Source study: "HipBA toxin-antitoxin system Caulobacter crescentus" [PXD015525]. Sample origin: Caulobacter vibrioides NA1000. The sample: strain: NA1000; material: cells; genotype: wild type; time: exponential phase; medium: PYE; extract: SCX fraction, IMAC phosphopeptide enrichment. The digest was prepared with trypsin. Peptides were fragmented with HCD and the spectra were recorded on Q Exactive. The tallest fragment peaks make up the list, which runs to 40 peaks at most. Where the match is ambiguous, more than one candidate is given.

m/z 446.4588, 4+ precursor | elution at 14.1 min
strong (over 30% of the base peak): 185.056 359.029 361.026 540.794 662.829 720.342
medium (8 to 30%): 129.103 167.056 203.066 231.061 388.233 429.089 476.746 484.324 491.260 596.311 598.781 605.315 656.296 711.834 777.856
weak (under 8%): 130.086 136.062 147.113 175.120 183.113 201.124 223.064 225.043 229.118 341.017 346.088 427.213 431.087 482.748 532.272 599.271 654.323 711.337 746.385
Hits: {"IDDDDEVYRTEREK": "99%"}
Elemental formula: C73H115N21O31
Calculated monoisotopic mass: 1781.8068 Da
Bonds covered: 7 of 13
Protein match: Protein translocase subunit SecA (secA, B8H392)
Position in protein: 411-424
Species: Caulobacter vibrioides
Measured neutral mass: 1781.806 Da
Fragment matches: 129.10 [y1-H2O+]; 130.09 [y1-NH3+]; 147.11 [y1+]; 201.12 [a2+]; 229.12 [b2+]; 346.09 [int(DDD)]; 482.75 [y7-NH3++]; 491.26 [y7++]; 540.79 [y8++]; 596.31 [y9-H2O++]; 605.32 [y9++]; 662.83 [y10++]; 711.34 [y11-H2O++]; 711.83 [y11-NH3++]; 720.34 [y11++]; 777.86 [y12++]